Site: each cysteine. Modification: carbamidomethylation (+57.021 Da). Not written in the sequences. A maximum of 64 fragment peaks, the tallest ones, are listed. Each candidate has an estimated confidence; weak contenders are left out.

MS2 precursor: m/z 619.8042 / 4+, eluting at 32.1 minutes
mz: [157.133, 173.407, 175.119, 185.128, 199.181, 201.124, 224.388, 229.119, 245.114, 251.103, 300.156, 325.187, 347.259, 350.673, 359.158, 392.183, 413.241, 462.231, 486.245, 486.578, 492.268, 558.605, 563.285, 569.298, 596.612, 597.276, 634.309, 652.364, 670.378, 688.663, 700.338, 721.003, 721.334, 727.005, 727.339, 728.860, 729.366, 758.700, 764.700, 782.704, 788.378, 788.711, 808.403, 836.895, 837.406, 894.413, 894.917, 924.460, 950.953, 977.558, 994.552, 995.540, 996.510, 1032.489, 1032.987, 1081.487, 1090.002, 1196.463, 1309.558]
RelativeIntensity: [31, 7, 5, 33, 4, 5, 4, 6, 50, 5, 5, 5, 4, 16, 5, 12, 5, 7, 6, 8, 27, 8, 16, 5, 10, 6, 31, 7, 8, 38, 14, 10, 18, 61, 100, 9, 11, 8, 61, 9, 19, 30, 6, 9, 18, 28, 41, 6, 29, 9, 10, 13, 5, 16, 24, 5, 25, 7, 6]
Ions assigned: 727.339 [y19+++ isotope] | 764.700 [y20+++] | 727.005 [y19+++] | 894.917 [y16++ isotope] | 688.663 [y18+++] | 185.128 [b2] | 634.309 [y17+++] | 157.133 [a2] | 788.711 [y21+++ isotope] | 950.953 [y17++] | 894.413 [y16++] | 492.268 [y9++] | 1090.002 [y19++] | 1032.987 [y18++ isotope] | 788.378 [y21+++] | 1032.489 [y18++] | 350.673 [y6++] | 563.285 [y5] | 700.338 [y6] | 392.183 [int. IDY] | 729.366 [y13++ isotope] | 596.612 [y16+++] | 728.860 [y13++] | 836.895 [y15++] | 486.578 [y13+++ isotope] | 462.231 [y4] | 486.245 [y13+++] | 229.119 [int. ID] | 1081.487 [y19-NH3++] | 201.124 [int. ID-CO] | 300.156 [int. AID] | 413.241 [b4] | 175.119 [y1]
Candidates:
1. LAIDYLDTDSRDDLGIHTTGER (confidence 99%)
Molecular formula: C104H166N30O40
Monoisotopic mass: 2475.1878 Da
Mass error: -0.0 ppm
Matched intensity: 75%
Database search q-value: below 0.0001
Species: Ferrimicrobium acidiphilum
Neutral mass: 2475.188 Da

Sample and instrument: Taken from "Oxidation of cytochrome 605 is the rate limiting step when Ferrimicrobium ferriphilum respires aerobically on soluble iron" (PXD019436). Organism(s): Ferrimicrobium acidiphilum DSM 19497. Conditions of this sample: strain: DSM 19497; material: cells. The proteins had been digested by trypsin. How were the spectra acquired? On Orbitrap Fusion, using HCD.